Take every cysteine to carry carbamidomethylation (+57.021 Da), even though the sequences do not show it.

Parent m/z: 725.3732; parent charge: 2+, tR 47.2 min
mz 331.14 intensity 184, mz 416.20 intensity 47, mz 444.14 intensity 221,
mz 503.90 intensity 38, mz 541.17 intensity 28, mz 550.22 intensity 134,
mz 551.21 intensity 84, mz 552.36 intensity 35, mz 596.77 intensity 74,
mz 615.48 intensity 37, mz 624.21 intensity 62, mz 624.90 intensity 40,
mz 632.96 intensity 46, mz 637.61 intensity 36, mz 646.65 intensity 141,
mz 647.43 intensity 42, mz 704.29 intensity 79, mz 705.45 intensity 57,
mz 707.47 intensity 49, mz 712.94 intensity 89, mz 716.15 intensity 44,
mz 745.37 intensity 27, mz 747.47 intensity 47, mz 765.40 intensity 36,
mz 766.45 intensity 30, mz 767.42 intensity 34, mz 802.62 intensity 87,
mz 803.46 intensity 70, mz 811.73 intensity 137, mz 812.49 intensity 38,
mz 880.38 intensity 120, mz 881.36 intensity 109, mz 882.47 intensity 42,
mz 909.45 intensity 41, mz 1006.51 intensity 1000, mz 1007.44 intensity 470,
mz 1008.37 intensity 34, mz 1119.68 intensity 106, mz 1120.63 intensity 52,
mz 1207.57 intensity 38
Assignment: AMQLPGFTAESVAK, strong
Elemental formula: C64H104N16O20S
Theoretical neutral mass: 1448.7334 Da
Error: -1.0 ppm
Bond coverage: 4 of 13
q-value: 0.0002
From protein: Uncharacterized protein (CHLRE_09g391450v5, A8IZR1)
Protein's organism: Chlamydomonas reinhardtii
Neutral mass: 1448.732 Da
Matched peaks:
mz 331.14 intensity 184 ion b3, mz 416.20 intensity 47 ion a4, mz 444.14 intensity 221 ion b4,
mz 503.90 intensity 38 ion y10^2+, mz 541.17 intensity 28 ion b5, mz 550.22 intensity 134 ion unassigned,
mz 551.21 intensity 84 ion unassigned, mz 552.36 intensity 35 ion unassigned, mz 596.77 intensity 74 ion unassigned,
mz 615.48 intensity 37 ion unassigned, mz 624.21 intensity 62 ion unassigned, mz 624.90 intensity 40 ion unassigned,
mz 632.96 intensity 46 ion unassigned, mz 637.61 intensity 36 ion unassigned, mz 646.65 intensity 141 ion unassigned,
mz 647.43 intensity 42 ion unassigned, mz 704.29 intensity 79 ion unassigned, mz 705.45 intensity 57 ion unassigned,
mz 707.47 intensity 49 ion unassigned, mz 712.94 intensity 89 ion unassigned, mz 716.15 intensity 44 ion unassigned,
mz 745.37 intensity 27 ion b7, mz 747.47 intensity 47 ion unassigned, mz 765.40 intensity 36 ion unassigned,
mz 766.45 intensity 30 ion unassigned, mz 767.42 intensity 34 ion unassigned, mz 802.62 intensity 87 ion unassigned,
mz 803.46 intensity 70 ion unassigned, mz 811.73 intensity 137 ion unassigned, mz 812.49 intensity 38 ion unassigned,
mz 880.38 intensity 120 ion unassigned, mz 881.36 intensity 109 ion unassigned, mz 882.47 intensity 42 ion unassigned,
mz 909.45 intensity 41 ion y9, mz 1006.51 intensity 1000 ion y10, mz 1007.44 intensity 470 ion y10 isotope,
mz 1008.37 intensity 34 ion unassigned, mz 1119.68 intensity 106 ion y11, mz 1120.63 intensity 52 ion y11 isotope,
mz 1207.57 intensity 38 ion unassigned

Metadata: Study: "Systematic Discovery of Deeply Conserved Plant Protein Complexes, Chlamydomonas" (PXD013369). Organism(s): Chlamydomonas reinhardtii. The sample: run type: fraction series; material: whole cells; fraction: 50. The enzyme used for digestion was trypsin. MS2 fragmentation method: CID. Fragment masses are of low resolution, good to about 0.5 m/z.